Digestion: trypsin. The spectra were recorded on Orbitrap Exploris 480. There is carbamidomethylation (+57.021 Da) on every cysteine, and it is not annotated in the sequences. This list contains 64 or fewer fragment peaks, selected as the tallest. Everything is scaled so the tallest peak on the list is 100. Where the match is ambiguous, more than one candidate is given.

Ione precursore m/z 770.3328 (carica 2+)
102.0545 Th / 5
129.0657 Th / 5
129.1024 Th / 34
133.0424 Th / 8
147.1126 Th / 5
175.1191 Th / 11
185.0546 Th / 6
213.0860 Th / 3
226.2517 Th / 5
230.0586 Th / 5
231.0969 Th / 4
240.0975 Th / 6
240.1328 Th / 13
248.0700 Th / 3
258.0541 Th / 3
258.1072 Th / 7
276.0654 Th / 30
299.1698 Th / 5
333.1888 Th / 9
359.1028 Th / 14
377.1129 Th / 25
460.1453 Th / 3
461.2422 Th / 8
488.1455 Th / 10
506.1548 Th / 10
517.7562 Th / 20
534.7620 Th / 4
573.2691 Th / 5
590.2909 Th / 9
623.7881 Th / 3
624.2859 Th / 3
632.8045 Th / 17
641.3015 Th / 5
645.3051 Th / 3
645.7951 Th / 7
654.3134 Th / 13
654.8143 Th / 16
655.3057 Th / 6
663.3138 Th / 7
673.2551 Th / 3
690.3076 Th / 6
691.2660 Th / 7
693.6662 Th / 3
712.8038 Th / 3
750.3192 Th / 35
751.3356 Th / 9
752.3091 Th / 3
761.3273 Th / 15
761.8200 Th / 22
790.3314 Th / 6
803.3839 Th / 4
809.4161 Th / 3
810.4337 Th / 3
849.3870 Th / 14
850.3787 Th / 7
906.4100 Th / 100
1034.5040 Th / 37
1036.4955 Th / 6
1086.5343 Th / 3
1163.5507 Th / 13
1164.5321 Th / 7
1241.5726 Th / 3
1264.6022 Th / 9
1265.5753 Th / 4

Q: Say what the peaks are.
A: 175.1191 = y1+ +R, 333.1888 = y3+ +GT, 461.2422 = y4+ +Q, 590.2909 = y5+ +E, 750.3192 = y6+ +C, 849.3870 = y7+ +V, 906.4100 = y8+ +G, 1034.5040 = y9+ +K, 517.7562 = y9++, 1163.5507 = y10+ +E, 1264.6022 = y11+ +T, 632.8045 = y11++, 690.3076 = y12++ +D, 276.0654 = b2+ +CD, 377.1129 = b3+ +T, 506.1548 = b4+ +E, 691.2660 = b6+ +KG, 790.3314 = b7+ +V, 573.2691 = y5-NH3+, 623.7881 = y11-H2O++, 624.2859 = y11-NH3++, 258.0541 = b2-H2O+, 359.1028 = b3-H2O+, 488.1455 = b4-H2O+, 673.2551 = b6-H2O+, 133.0424 = a1+, 248.0700 = a2+, 761.3273 = precursor-H2O++, 761.8200 = precursor-NH3++, 213.0860 = internal TE-H2O, 231.0969 = internal TE, 240.0975 = internal EQ-H2O, 258.1072 = internal EQ, 102.0545 = Imm-E

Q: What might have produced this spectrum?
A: CDTEKGVCEQGTR
Estimated confidence: near certain